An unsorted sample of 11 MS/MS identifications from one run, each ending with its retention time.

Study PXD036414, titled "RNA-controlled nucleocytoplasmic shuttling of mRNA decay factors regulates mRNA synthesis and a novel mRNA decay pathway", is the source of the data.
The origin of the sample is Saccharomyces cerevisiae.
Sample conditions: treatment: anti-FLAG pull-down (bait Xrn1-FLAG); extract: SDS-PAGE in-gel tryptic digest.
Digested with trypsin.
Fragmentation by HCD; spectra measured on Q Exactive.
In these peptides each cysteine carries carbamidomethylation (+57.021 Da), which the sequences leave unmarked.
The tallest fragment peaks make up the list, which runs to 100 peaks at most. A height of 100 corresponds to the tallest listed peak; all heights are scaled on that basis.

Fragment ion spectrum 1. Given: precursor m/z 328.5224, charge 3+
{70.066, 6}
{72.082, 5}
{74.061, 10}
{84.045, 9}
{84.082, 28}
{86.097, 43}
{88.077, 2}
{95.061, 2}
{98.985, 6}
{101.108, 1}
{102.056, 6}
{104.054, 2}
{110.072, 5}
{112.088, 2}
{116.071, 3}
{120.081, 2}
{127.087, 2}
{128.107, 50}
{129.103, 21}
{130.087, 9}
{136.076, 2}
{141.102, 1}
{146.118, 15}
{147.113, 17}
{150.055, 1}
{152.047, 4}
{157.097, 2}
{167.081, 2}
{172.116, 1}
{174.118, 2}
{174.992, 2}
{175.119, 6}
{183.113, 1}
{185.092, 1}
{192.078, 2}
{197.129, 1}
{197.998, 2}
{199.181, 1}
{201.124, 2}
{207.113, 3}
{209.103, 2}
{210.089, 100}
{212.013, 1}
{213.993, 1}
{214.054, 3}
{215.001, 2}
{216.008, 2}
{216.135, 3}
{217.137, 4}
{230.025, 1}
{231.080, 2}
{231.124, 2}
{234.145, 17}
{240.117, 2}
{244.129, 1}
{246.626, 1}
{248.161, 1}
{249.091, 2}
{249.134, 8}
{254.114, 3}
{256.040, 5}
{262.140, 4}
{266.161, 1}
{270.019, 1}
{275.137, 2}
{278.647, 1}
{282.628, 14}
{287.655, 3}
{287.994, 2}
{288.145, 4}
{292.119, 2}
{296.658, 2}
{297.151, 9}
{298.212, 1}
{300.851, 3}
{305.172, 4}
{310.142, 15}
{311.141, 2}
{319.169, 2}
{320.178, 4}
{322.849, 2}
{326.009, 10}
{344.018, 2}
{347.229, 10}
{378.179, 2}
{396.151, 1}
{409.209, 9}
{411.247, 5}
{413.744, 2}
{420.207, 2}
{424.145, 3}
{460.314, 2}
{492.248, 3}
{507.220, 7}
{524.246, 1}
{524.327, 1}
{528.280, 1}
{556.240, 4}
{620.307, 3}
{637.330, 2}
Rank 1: KHEELLSK (0.99)
Assignments: [(86.097, "immonium L/I"), (84.082, "immonium K-NH3"), (129.103, "y1-H2O"), (234.145, "y2"), (147.113, "y1"), (347.229, "y3"), (74.061, "y1^2+"), (130.087, "y1-NH3"), (84.045, "immonium E-H2O"), (249.134, "b2-NH3"), (507.220, "b4-NH3"), (102.056, "immonium E"), (110.072, "immonium H"), (216.135, "y2-H2O"), (620.307, "b5-NH3"), (254.114, "b4-NH3^2+"), (322.849, "p-NH3^3+"), (460.314, "y4"), (319.169, "b5^2+"), (637.330, "b5"), (174.118, "y3^2+"), (378.179, "b3-NH3"), (266.161, "b2"), (396.151, "int. HEE"), (101.108, "a1"), (524.246, "b4")]
Eluted at 46.0 min

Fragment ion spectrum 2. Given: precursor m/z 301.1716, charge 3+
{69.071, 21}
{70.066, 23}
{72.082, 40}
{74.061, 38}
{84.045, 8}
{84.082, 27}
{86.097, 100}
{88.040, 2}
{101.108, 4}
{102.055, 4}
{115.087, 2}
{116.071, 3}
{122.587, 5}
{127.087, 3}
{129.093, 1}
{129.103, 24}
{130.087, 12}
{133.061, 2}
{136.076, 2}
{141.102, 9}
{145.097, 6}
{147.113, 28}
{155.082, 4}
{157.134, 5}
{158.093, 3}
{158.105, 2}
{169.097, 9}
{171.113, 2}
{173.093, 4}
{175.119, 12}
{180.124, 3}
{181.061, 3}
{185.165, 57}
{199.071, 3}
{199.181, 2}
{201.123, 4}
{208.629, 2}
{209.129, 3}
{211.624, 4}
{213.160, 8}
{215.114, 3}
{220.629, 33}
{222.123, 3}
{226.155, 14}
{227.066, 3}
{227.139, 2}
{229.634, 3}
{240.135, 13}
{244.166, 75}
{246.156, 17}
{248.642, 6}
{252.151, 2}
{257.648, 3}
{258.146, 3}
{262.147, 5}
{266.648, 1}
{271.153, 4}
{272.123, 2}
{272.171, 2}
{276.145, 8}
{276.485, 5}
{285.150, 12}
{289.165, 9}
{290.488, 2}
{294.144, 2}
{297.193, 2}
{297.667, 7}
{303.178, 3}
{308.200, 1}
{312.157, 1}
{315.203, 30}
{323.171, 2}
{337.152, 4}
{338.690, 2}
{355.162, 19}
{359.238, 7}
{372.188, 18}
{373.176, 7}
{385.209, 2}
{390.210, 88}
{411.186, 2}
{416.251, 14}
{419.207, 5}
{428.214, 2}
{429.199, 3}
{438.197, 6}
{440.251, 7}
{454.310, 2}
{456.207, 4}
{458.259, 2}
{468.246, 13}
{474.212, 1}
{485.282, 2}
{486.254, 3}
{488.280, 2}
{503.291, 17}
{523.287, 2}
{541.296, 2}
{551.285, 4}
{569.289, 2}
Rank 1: EKDITAPK (0.99)
Assignments: [(86.097, "immonium L/I"), (244.166, "y2"), (74.061, "y1^2+"), (315.203, "y3"), (147.113, "y1"), (84.082, "immonium K-NH3"), (129.103, "y1-H2O"), (70.066, "immonium P"), (355.162, "b3-H2O"), (226.155, "y2-H2O"), (416.251, "y4"), (240.135, "b2-H2O"), (468.246, "b4-H2O"), (130.087, "y1-NH3"), (285.150, "b5-H2O^2+"), (141.102, "int. AP-CO"), (169.097, "int. AP"), (84.045, "immonium E-H2O"), (373.176, "b3"), (145.097, "int. TA-CO"), (122.587, "y2^2+"), (173.093, "int. TA"), (102.055, "a1"), (101.108, "immonium K"), (155.082, "int. TA-H2O"), (258.146, "b2"), (486.254, "b4"), (158.105, "y3^2+"), (208.629, "y4^2+"), (569.289, "b5-H2O"), (227.139, "y2-NH3"), (458.259, "a4"), (297.193, "y3-H2O"), (88.040, "immonium D")]
Eluted at 45.3 min

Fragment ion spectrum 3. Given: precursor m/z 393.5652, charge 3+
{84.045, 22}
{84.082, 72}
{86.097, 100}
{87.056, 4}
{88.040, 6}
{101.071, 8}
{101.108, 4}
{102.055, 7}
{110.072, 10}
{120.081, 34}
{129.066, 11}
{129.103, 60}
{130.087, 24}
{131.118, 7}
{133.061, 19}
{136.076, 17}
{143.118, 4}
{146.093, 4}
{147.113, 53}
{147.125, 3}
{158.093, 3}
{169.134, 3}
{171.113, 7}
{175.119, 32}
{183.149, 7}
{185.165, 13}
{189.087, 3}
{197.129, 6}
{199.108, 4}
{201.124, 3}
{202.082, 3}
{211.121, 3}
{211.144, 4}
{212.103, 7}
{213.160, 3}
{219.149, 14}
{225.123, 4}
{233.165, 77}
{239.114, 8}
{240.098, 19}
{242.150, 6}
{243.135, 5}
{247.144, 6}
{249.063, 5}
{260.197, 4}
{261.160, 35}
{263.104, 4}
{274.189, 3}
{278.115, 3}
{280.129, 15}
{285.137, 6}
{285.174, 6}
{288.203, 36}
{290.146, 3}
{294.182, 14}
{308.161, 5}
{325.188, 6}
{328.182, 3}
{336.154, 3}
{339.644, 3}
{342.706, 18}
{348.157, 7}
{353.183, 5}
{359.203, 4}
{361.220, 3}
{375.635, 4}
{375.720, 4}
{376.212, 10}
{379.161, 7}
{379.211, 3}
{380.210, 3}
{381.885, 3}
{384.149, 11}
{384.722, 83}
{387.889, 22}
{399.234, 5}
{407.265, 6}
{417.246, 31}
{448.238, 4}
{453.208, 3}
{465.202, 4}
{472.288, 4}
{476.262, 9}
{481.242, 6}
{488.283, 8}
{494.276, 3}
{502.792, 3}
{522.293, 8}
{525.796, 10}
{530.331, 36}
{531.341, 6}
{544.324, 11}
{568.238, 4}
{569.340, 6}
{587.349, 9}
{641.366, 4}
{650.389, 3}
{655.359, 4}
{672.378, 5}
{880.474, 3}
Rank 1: KVATEKDFLK (0.99)
Assignments: [(86.097, "immonium L/I"), (84.082, "immonium K-NH3"), (129.103, "y1-H2O"), (147.113, "y1"), (120.081, "immonium F"), (130.087, "y1-NH3"), (84.045, "immonium E-H2O"), (387.889, "p-NH3^3+"), (525.796, "y9^2+"), (476.262, "y8^2+"), (522.293, "y4"), (102.055, "immonium E"), (407.265, "y3"), (88.040, "immonium D"), (101.108, "a1"), (260.197, "y2"), (211.144, "b2-NH3"), (650.389, "y5"), (880.474, "y7")]
Eluted at 60.9 min

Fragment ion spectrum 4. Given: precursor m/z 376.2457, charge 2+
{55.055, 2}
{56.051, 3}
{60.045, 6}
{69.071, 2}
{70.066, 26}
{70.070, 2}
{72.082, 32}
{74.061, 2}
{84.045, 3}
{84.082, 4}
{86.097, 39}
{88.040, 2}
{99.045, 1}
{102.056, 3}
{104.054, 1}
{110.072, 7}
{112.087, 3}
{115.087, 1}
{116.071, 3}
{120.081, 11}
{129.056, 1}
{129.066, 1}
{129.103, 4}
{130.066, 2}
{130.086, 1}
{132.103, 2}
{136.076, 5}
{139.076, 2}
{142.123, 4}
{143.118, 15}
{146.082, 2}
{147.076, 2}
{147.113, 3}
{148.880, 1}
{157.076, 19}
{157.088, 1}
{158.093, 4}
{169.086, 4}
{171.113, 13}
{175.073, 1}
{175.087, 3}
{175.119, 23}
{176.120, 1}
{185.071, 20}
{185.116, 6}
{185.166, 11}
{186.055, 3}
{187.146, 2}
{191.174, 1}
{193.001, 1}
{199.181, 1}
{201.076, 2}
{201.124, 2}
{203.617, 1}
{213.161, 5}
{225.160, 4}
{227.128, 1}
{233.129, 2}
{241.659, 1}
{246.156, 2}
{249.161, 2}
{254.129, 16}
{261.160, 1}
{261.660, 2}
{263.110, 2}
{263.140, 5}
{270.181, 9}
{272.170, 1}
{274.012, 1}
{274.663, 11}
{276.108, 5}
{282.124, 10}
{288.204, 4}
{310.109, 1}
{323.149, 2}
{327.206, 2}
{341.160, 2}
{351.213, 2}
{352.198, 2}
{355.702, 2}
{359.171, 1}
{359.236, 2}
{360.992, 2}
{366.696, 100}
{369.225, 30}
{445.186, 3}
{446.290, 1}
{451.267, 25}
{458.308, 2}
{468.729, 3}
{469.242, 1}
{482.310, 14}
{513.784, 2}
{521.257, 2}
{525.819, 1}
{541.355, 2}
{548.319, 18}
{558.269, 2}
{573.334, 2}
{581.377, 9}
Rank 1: GLVIPPR (0.95)
Assignments: [(86.097, "immonium L/I"), (72.082, "immonium V"), (369.225, "y3"), (70.066, "immonium P"), (175.119, "y1"), (143.118, "a2"), (482.310, "y4"), (171.113, "b2"), (270.181, "b3"), (581.377, "y5"), (158.093, "y1-NH3"), (112.087, "immonium R-NH3"), (351.213, "y3-H2O"), (352.198, "y3-NH3"), (272.170, "y2"), (176.120, "y1 M+1"), (241.659, "y4^2+")]
Eluted at 73.5 min

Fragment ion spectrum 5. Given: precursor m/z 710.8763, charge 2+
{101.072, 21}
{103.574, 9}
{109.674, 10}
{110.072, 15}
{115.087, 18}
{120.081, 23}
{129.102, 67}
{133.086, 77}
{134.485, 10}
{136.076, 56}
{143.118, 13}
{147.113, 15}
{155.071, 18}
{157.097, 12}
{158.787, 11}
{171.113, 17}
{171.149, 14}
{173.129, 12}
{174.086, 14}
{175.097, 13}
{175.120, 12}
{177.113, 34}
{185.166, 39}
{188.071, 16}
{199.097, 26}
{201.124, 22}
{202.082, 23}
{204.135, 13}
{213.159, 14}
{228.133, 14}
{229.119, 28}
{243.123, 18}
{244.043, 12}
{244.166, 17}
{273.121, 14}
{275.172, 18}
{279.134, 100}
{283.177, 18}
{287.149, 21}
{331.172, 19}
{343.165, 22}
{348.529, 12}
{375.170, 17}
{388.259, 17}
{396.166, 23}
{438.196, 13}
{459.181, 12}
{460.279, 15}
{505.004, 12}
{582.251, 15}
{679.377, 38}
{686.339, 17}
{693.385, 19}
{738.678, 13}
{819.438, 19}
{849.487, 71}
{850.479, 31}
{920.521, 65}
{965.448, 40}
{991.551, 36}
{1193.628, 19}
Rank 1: IDNSAAGIYQIAGK (0.99)
Assignments: [(849.487, "y8"), (129.102, "y1-H2O"), (920.521, "y9"), (136.076, "immonium Y"), (679.377, "y6"), (991.551, "y10"), (229.119, "b2"), (343.165, "b3"), (201.124, "a2"), (101.072, "immonium Q"), (275.172, "y3"), (388.259, "y4"), (147.113, "y1"), (273.121, "int. NSA"), (204.135, "y2")]
Eluted at 81.2 min

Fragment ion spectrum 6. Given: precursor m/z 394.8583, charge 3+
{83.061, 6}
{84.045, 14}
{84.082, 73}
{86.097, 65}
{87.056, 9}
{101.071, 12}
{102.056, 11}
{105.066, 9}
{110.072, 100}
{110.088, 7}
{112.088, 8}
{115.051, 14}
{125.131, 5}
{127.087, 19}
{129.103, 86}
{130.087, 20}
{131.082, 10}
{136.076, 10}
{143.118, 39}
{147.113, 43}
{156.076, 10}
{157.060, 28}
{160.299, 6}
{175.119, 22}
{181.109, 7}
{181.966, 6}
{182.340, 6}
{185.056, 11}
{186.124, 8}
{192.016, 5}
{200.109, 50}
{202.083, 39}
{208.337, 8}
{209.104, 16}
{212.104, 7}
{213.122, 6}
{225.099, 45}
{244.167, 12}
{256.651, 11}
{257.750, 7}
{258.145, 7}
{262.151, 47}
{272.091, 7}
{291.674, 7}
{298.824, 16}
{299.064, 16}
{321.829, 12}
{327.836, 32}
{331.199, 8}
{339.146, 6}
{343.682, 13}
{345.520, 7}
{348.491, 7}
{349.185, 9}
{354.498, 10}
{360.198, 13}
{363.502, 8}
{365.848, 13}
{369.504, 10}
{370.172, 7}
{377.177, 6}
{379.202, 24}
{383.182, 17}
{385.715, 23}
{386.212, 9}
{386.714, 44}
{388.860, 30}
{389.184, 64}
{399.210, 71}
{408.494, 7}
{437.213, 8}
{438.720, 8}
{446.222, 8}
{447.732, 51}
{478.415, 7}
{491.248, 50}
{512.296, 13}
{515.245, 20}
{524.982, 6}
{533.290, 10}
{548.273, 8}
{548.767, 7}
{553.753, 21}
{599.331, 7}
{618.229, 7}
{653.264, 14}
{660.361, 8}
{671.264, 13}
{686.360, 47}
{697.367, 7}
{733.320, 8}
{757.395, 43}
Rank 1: SNSHASSLHSR (0.99)
Assignments: [(110.072, "immonium H"), (399.210, "y3"), (86.097, "immonium L/I"), (389.184, "p-NH3^3+"), (447.732, "y8^2+"), (491.248, "y9^2+"), (200.109, "y3^2+"), (686.360, "y6"), (262.151, "y2"), (225.099, "int. SH"), (757.395, "y7"), (202.083, "b2"), (327.836, "y9^3+"), (388.860, "p-H2O^3+"), (379.202, "y7^2+"), (175.119, "y1"), (298.824, "y8^3+"), (209.104, "int. HA"), (653.264, "b7-H2O"), (365.848, "y10^3+"), (512.296, "y4"), (343.682, "y6^2+"), (185.056, "b2-NH3"), (256.651, "y4^2+"), (87.056, "immonium N"), (112.088, "immonium R-NH3"), (548.273, "y10^2+"), (181.109, "int. HA-CO"), (272.091, "b3-NH3"), (599.331, "y5")]
Eluted at 42.0 min

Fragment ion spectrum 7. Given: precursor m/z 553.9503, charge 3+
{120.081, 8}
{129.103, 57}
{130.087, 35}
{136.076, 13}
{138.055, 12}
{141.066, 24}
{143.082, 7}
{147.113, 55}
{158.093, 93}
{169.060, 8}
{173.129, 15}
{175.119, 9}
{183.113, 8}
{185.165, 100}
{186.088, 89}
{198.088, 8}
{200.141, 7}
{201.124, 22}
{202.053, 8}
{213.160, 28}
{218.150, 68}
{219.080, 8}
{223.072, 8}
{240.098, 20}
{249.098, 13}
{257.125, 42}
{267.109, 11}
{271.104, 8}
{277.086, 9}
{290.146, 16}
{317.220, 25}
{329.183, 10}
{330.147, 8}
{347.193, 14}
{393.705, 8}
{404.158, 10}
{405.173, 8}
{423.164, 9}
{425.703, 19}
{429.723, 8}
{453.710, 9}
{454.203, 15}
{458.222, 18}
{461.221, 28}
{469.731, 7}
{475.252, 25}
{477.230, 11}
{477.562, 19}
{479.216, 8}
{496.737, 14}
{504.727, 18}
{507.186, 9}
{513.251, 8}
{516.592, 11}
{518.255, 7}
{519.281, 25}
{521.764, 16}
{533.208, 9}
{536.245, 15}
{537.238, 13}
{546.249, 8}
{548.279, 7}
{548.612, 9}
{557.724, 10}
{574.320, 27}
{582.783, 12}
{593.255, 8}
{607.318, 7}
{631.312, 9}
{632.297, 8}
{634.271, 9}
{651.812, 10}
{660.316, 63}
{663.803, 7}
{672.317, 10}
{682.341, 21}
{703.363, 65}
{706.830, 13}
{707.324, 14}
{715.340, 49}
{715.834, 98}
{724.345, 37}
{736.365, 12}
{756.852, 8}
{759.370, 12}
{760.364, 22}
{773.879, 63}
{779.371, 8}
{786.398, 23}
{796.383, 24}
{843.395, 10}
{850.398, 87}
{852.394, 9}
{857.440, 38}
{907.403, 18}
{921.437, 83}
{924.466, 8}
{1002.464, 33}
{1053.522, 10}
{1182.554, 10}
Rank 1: IVQHEEKNYSDVAK (0.99)
Assignments: [(185.165, "a2"), (715.834, "y12-NH3^2+"), (218.150, "y2"), (773.879, "y13^2+"), (660.316, "y11^2+"), (129.103, "y1-H2O"), (147.113, "y1"), (715.340, "y12-H2O^2+"), (724.345, "y12^2+"), (130.087, "y1-NH3"), (213.160, "b2"), (317.220, "y3"), (519.281, "y5"), (796.383, "y7"), (201.124, "y2-NH3"), (682.341, "y6"), (136.076, "immonium Y"), (736.365, "b6"), (582.783, "y10-H2O^2+"), (1182.554, "y10"), (672.317, "b11^2+"), (1053.522, "y9"), (548.612, "p-NH3^3+ M+1"), (200.141, "y2-H2O"), (518.255, "y9-H2O^2+"), (607.318, "b5"), (548.279, "p-NH3^3+"), (663.803, "b11-NH3^2+")]
Another precursor seems to contribute: NAAM[+15.9949]EVQEAK [z=2] - b2 186.088, b3 257.125, y3 347.193, b4 404.158, y4 475.252, y5 574.320, y6 703.363, y7 850.398, y8 921.437
Eluted at 52.1 min

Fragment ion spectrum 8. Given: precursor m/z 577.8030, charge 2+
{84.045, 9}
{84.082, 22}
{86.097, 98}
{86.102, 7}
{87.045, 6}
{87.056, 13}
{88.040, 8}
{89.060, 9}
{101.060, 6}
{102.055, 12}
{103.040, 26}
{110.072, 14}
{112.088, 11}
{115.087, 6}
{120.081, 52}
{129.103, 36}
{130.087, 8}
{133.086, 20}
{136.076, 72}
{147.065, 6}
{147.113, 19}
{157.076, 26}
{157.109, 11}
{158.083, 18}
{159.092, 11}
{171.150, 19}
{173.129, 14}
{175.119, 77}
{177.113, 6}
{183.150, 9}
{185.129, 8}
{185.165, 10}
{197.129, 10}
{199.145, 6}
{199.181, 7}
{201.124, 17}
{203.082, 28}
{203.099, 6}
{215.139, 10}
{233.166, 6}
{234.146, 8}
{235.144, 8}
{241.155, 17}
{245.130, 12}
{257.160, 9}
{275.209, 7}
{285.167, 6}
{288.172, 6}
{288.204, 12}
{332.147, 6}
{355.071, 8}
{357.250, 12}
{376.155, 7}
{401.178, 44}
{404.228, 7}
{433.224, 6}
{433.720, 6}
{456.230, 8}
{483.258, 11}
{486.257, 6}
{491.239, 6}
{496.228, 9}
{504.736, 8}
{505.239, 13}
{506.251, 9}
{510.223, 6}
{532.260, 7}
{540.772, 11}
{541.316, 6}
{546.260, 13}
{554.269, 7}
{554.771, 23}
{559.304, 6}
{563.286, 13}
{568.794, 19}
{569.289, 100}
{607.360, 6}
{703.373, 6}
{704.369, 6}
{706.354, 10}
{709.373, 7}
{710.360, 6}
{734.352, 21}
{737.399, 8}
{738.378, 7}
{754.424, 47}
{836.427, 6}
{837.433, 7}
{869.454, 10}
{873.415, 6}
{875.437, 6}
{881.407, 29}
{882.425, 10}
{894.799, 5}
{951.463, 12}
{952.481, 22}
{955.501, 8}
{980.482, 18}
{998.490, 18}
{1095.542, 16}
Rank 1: REDFSVFVR (0.99)
Assignments: [(569.289, "p-NH3^2+"), (175.119, "y1"), (120.081, "immonium F"), (754.424, "y6"), (401.178, "b3"), (881.407, "b7"), (734.352, "b6"), (568.794, "p-H2O^2+"), (980.482, "b8"), (998.490, "y8"), (102.055, "immonium E"), (112.088, "immonium R-NH3"), (157.109, "y1-H2O"), (869.454, "y7"), (706.354, "a6"), (84.045, "immonium E-H2O"), (257.160, "y2-NH3"), (88.040, "immonium D"), (737.399, "y6-NH3"), (404.228, "y3-NH3"), (491.239, "y8-NH3^2+"), (607.360, "y5")]
Eluted at 83.8 min

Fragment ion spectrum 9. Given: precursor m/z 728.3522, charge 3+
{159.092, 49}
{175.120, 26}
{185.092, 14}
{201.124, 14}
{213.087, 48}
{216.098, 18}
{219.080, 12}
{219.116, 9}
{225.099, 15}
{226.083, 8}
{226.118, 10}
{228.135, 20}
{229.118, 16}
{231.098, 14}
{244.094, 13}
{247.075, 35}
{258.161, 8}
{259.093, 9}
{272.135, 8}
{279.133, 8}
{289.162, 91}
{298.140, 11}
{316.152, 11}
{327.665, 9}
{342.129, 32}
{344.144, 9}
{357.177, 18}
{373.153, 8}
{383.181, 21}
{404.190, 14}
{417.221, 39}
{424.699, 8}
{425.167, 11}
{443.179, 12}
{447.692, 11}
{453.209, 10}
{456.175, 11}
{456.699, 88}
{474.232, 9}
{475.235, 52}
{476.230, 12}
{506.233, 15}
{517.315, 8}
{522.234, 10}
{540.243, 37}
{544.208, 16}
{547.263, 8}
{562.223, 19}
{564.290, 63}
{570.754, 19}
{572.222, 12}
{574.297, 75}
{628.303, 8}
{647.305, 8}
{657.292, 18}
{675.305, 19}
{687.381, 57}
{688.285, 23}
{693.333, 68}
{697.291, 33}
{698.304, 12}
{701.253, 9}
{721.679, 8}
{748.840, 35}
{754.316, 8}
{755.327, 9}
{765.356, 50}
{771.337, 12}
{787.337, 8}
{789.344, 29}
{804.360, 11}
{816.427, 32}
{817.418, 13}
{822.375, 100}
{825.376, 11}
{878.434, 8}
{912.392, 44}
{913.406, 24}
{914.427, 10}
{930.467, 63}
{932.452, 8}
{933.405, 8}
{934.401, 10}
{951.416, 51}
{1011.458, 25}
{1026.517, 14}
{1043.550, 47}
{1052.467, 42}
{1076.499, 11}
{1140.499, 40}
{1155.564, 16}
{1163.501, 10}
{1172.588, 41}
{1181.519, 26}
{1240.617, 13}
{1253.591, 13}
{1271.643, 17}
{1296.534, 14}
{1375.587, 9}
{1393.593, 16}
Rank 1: HSLDSPQM[+15.9949]VELNELVADNR (0.99)
Assignments: [(289.162, "y2"), (456.699, "b8^2+"), (574.297, "y5"), (930.467, "y8"), (687.381, "y6"), (765.356, "b7"), (1043.550, "y9"), (912.392, "b8"), (1172.588, "y10"), (1140.499, "b10"), (540.243, "b5"), (748.840, "b13^2+"), (816.427, "y7"), (175.120, "y1"), (1011.458, "b9"), (383.181, "b7^2+"), (228.135, "int. LN"), (570.754, "b10^2+"), (357.177, "int. ELN"), (216.098, "int. NE-CO"), (229.118, "int. LD"), (1155.564, "y10-NH3"), (225.099, "b2"), (506.233, "b9^2+"), (201.124, "int. SL"), (404.190, "y3"), (1026.517, "y9-NH3"), (185.092, "int. SP"), (244.094, "int. NE"), (1253.591, "b11"), (1076.499, "b10-CH4SO"), (298.140, "int. SLD-H2O"), (316.152, "int. SLD"), (447.692, "b8-H2O^2+"), (226.118, "int. PQ"), (453.209, "b4"), (522.234, "b5-H2O"), (914.427, "y16-H2O^2+"), (272.135, "y2-NH3"), (226.083, "int. NE-H2O"), (373.153, "int. PQM[+15.9949]")]
Another precursor seems to contribute: MDLDSINPDETEEEFQNR [z=3] - b2 247.075, y3 417.221, b5 562.223, y4 564.290, b6 675.305, y5 693.333, b7 789.344, y6 822.375, y7 951.416, y8 1052.467, y10 1296.534, y11 1393.593
Eluted at 88.6 min

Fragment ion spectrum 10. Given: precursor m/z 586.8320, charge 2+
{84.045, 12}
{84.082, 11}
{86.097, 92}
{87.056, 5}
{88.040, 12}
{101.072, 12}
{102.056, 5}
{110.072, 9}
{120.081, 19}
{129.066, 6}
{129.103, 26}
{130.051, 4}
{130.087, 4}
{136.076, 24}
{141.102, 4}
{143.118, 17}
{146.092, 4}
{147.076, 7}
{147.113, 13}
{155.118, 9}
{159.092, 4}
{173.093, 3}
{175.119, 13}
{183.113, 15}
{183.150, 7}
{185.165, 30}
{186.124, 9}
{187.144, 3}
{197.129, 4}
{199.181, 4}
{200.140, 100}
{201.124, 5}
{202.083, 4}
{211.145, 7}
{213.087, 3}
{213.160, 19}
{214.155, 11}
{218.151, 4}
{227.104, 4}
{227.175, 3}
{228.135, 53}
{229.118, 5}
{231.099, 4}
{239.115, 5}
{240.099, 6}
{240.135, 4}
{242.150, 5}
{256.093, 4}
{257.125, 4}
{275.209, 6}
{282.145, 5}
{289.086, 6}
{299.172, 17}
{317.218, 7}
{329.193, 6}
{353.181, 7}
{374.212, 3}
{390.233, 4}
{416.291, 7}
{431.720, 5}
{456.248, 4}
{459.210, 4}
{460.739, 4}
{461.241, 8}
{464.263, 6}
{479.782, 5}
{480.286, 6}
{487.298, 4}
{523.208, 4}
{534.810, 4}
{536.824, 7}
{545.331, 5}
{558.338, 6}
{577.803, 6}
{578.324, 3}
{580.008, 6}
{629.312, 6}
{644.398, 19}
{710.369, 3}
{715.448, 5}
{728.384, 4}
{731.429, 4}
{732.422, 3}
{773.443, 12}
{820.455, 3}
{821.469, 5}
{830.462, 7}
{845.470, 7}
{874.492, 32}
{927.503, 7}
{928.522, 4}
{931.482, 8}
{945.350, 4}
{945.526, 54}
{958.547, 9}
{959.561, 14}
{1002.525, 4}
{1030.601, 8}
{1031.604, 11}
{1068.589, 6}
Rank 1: NLATEVEVVAK (0.99)
Assignments: [(200.140, "a2"), (86.097, "immonium L/I"), (945.526, "y9"), (228.135, "b2"), (874.492, "y8"), (129.103, "y1-H2O"), (644.398, "y6"), (299.172, "b3"), (147.113, "y1"), (84.045, "immonium E-H2O"), (773.443, "y7"), (84.082, "immonium K-NH3"), (317.218, "y3"), (416.291, "y4"), (464.263, "y9-H2O^2+"), (282.145, "b3-NH3"), (87.056, "a1"), (102.056, "immonium E"), (229.118, "int. EV"), (201.124, "y2-NH3"), (545.331, "y5"), (459.210, "int. TEVE"), (218.151, "y2"), (130.087, "y1-NH3"), (231.099, "int. TE"), (578.324, "p-NH3^2+"), (173.093, "int. AT"), (213.087, "int. TE-H2O")]
Eluted at 85.3 min

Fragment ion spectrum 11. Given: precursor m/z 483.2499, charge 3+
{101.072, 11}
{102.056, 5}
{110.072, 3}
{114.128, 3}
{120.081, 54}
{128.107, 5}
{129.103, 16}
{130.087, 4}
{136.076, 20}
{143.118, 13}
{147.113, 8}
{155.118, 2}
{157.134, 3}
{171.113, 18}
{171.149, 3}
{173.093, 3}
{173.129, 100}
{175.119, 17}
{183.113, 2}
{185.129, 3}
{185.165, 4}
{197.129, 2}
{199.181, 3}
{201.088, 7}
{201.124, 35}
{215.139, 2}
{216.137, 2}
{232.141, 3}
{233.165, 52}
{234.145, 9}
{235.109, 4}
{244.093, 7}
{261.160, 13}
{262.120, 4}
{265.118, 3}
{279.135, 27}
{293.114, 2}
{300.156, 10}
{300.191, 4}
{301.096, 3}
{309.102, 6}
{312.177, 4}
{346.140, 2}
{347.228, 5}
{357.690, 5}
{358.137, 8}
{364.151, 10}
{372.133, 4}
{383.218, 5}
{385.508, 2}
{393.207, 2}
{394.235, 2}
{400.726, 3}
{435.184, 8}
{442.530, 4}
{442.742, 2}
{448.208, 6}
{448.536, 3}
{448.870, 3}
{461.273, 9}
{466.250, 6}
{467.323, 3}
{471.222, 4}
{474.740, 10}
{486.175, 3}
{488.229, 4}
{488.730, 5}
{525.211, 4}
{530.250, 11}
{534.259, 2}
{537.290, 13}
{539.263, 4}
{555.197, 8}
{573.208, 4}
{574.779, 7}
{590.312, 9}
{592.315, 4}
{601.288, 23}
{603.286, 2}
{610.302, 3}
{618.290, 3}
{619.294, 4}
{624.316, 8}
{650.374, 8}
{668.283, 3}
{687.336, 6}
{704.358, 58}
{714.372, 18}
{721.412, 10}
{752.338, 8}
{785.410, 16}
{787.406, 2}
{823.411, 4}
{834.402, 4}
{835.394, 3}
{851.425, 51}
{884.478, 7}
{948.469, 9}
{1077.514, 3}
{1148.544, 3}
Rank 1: TVVAEYAIAM[+15.9949]AHR (0.99)
Assignments: [(173.129, "a2"), (201.124, "b2"), (601.288, "y5"), (136.076, "immonium Y"), (714.372, "y6"), (175.119, "y1"), (785.410, "y7"), (537.290, "y5-CH4SO"), (530.250, "y4"), (300.156, "int. VAE"), (364.151, "int. AEY"), (474.740, "y8^2+"), (721.412, "y7-CH4SO"), (948.469, "y8"), (624.316, "y11^2+"), (650.374, "y6-CH4SO"), (884.478, "y8-CH4SO"), (574.779, "y10^2+"), (466.250, "y4-CH4SO"), (383.218, "y3"), (102.056, "immonium E"), (357.690, "y6^2+"), (592.315, "y11-CH4SO^2+"), (539.263, "y9^2+"), (300.191, "b3"), (312.177, "y2"), (110.072, "immonium H"), (1077.514, "y9"), (1148.544, "y10"), (183.113, "b2-H2O"), (442.742, "y8-CH4SO^2+"), (346.140, "int. AEY-H2O"), (393.207, "y7^2+")]
Eluted at 77.1 min